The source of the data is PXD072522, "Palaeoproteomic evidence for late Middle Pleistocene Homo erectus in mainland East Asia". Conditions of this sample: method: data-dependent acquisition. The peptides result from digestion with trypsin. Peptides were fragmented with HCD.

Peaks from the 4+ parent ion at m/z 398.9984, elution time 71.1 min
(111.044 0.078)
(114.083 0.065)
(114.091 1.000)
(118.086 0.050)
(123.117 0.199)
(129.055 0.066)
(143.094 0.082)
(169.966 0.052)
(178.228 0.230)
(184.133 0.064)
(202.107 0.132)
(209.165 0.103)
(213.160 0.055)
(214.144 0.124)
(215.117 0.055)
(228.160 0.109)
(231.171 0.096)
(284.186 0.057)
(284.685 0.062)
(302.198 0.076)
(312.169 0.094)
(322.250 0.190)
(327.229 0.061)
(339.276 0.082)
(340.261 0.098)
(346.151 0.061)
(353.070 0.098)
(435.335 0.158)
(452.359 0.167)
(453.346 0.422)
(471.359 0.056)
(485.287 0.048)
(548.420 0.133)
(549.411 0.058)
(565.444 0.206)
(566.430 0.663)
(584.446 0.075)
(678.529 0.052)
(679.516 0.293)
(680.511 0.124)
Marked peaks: none
Top candidate: unidentified